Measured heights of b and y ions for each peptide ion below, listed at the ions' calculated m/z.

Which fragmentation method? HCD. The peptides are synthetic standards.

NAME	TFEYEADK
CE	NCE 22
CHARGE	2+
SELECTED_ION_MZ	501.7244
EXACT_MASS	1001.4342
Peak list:
901.394, 80 y(7)
754.325, 999 y(6)
625.283, 230 y(5)
462.219, 40 y(4)
451.201, 100 y(7) 2+
378.166, 80 b(3)
333.177, 30 y(3)
262.140, 20 y(2)
249.123, 440 b(2)
147.113, 20 y(1)

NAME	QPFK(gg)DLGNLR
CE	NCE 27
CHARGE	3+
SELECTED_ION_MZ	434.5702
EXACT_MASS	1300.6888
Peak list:
687.378, 140 y(6)
587.322, 20 y(9) 2+
572.352, 170 y(5)
538.796, 30 y(8) 2+
465.262, 40 y(7) 2+
459.267, 999 y(4)
402.246, 130 y(3)
373.187, 20 b(3)
288.203, 50 y(2)
286.679, 30 y(5) 2+
175.119, 40 y(1)

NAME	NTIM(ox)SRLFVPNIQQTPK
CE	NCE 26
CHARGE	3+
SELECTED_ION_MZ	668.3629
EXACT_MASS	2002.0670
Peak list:
1289.667, 10 b(11)
1078.571, 380 b(9)
1024.579, 50 y(9)
979.503, 220 b(8)
925.510, 849 y(8)
894.495, 310 y(15) 2+
837.953, 280 y(14) 2+
832.435, 110 b(7)
828.457, 120 y(7)
764.436, 90 y(13) 2+
720.920, 10 y(12) 2+
719.350, 30 b(6)
714.414, 100 y(6)
645.337, 10 b(11) 2+
601.330, 100 y(5)
588.316, 20 b(10) 2+
539.789, 60 b(9) 2+
512.793, 60 y(9) 2+
490.255, 110 b(8) 2+
476.217, 20 b(4)
473.272, 50 y(4)
463.259, 999 y(8) 2+
416.721, 80 b(7) 2+
360.179, 20 b(6) 2+
345.213, 40 y(3)
329.182, 40 b(3)
244.166, 100 y(2)
216.098, 150 b(2)
147.113, 50 y(1)

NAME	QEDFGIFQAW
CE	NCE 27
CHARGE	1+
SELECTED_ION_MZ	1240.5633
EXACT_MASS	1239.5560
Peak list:
1036.473, 548 b(9)
983.462, 39 y(8)
965.436, 490 b(8)
868.435, 98 y(7)
837.378, 568 b(7)
721.367, 78 y(6)
690.309, 999 b(6)
664.345, 157 y(5)
577.225, 627 b(5)
551.261, 411 y(4)
520.204, 274 b(4)
404.193, 255 y(3)
373.135, 353 b(3)
276.134, 979 y(2)
258.108, 215 b(2)
205.097, 196 y(1)

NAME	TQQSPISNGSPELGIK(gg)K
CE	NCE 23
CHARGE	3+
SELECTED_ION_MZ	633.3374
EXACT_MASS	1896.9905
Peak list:
1156.632, 20 y(10)
1042.589, 60 y(9)
1000.469, 130 b(10)
913.437, 70 b(9)
898.536, 699 y(7)
856.416, 30 b(8)
834.949, 120 y(15) 2+
801.483, 70 y(6)
770.920, 130 y(14) 2+
742.373, 70 b(7)
727.404, 180 y(13) 2+
672.440, 190 y(5)
655.341, 210 b(6)
622.336, 330 y(11) 2+
578.820, 30 y(10) 2+
559.356, 390 y(4)
542.257, 80 b(5)
521.798, 40 y(9) 2+
502.335, 60 y(3)
493.287, 40 y(8) 2+
449.771, 889 y(7) 2+
445.204, 220 b(4)
389.251, 130 y(2)
358.172, 230 b(3)
336.724, 20 y(5) 2+
230.114, 999 b(2)
147.113, 70 y(1)

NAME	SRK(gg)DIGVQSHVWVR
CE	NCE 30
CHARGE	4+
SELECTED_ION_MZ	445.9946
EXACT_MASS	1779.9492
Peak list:
1067.574, 20 y(9)
911.485, 160 y(7)
783.426, 340 y(6)
771.411, 40 b(6)
714.389, 70 b(5)
696.394, 210 y(5)
648.346, 20 y(11) 2+
611.818, 20 b(10) 2+
601.305, 260 b(4)
590.833, 120 y(10) 2+
565.313, 20 y(13) 3+
559.335, 320 y(4)
534.291, 999 y(9) 2+
505.780, 160 y(8) 2+
486.278, 30 b(3)
460.267, 420 y(3)
456.246, 220 y(7) 2+
435.743, 10 b(7) 2+
394.224, 20 y(10) 3+
392.217, 120 y(6) 2+
357.698, 50 b(5) 2+
348.701, 130 y(5) 2+
301.156, 90 b(4) 2+
280.171, 10 y(4) 2+
274.187, 70 y(2)
244.140, 90 b(2)
175.119, 130 y(1)

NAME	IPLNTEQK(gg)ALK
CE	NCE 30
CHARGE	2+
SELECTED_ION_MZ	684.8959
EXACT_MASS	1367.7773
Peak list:
1255.700, 90 y(10)
1222.679, 20 b(10)
1158.648, 210 y(9)
1109.595, 50 b(9)
1045.564, 340 y(8)
1038.558, 20 b(8)
931.521, 170 y(7)
830.473, 90 y(6)
796.420, 20 b(7)
701.430, 60 y(5)
668.361, 20 b(6)
628.354, 999 y(10) 2+
579.828, 40 y(9) 2+
573.372, 50 y(4)
523.285, 40 y(8) 2+
438.271, 40 b(4)
331.234, 40 y(3)
324.228, 40 b(3)
260.197, 60 y(2)
211.144, 220 b(2)
147.113, 100 y(1)

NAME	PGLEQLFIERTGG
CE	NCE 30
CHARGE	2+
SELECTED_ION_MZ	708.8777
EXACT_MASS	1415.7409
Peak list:
1319.695, 290 y(12)
1262.674, 90 y(11)
1149.590, 450 y(10)
1027.546, 40 b(9)
1020.547, 559 y(9)
898.503, 70 b(8)
892.489, 659 y(8)
785.419, 140 b(7)
779.405, 999 y(7)
671.362, 40 b(12) 2+
642.851, 100 b(11) 2+
638.351, 280 b(6)
632.336, 430 y(6)
592.327, 160 b(10) 2+
525.267, 280 b(5)
519.252, 360 y(5)
397.208, 529 b(4)
390.210, 240 y(4)
268.166, 460 b(3)
234.108, 20 y(3)
155.081, 500 b(2)

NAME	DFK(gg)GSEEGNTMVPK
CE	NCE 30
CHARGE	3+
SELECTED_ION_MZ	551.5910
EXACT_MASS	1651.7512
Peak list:
1148.525, 50 y(11)
875.429, 140 y(8)
778.337, 80 b(6)
746.387, 320 y(7)
695.835, 120 y(12) 2+
689.365, 90 y(6)
649.294, 70 b(5)
590.249, 30 b(10) 2+
575.322, 130 y(5)
562.262, 40 b(4)
505.241, 200 b(3)
474.274, 120 y(4)
343.234, 150 y(3)
263.103, 110 b(2)
244.166, 999 y(2)
147.113, 170 y(1)

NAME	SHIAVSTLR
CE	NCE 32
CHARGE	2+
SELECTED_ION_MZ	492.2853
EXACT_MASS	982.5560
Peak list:
759.472, 549 y(7)
646.388, 579 y(6)
575.351, 120 y(5)
508.288, 20 b(5)
476.283, 90 y(4)
448.769, 100 y(8) 2+
409.219, 60 b(4)
389.251, 10 y(3)
338.182, 240 b(3)
225.098, 999 b(2)
175.119, 70 y(1)

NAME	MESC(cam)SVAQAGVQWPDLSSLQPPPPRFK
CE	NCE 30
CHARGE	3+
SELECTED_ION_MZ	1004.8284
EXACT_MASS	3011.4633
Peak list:
1764.943, 18 y(15)
1578.864, 236 y(14)
1376.697, 91 y(25) 2+
1366.784, 73 y(12)
1333.181, 18 y(24) 2+
1253.700, 164 y(11)
1253.166, 73 y(23) 2+
1209.650, 73 y(22) 2+
1166.668, 73 y(10)
1160.116, 291 y(21) 2+
1124.597, 91 y(20) 2+
1079.636, 18 y(9)
1060.568, 164 y(19) 2+
1025.049, 200 y(18) 2+
966.552, 200 y(8)
947.005, 73 y(16) 2+
882.975, 127 y(15) 2+
838.493, 999 y(7)
789.936, 109 y(14) 2+
765.291, 18 b(7)
741.441, 164 y(6)
694.253, 18 b(6)
644.388, 127 y(5)
595.185, 18 b(5)
508.153, 18 b(4)
419.750, 236 y(7) 2+
371.224, 54 y(6) 2+
348.122, 73 b(3)
261.090, 182 b(2)

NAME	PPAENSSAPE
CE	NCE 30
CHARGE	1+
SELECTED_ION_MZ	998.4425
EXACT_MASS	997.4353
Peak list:
901.390, 160 y(9)
754.337, 999 b(8)
683.299, 280 b(7)
596.267, 190 b(6)
509.235, 210 b(5)
395.193, 509 b(4)
266.150, 220 b(3)
245.113, 210 y(2)

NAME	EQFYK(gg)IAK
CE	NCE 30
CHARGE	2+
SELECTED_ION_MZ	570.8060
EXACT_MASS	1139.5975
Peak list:
923.462, 30 b(6)
883.504, 999 y(6)
736.435, 689 y(5)
573.372, 589 y(4)
442.255, 120 y(6) 2+
405.177, 30 b(3)
368.721, 30 y(5) 2+
331.234, 360 y(3)
258.108, 300 b(2)
218.150, 380 y(2)
147.113, 370 y(1)

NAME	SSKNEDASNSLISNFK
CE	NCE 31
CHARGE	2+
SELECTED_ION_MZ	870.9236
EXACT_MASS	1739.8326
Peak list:
1438.681, 509 y(13)
1333.623, 40 b(13)
1324.638, 290 y(12)
1246.591, 90 b(12)
1195.595, 430 y(11)
1133.507, 110 b(11)
1080.568, 430 y(10)
1020.423, 70 b(10)
1009.531, 350 y(9)
933.391, 40 b(9)
922.499, 150 y(8)
827.408, 130 y(15) 2+
819.348, 70 b(8)
808.456, 190 y(7)
783.892, 330 y(14) 2+
732.316, 40 b(7)
721.424, 170 y(6)
661.279, 170 b(6)
608.340, 370 y(5)
546.252, 170 b(5)
510.715, 70 b(10) 2+
495.256, 999 y(4)
417.209, 220 b(4)
408.224, 230 y(3)
303.166, 100 b(3)
294.181, 320 y(2)
175.071, 40 b(2)
147.113, 270 y(1)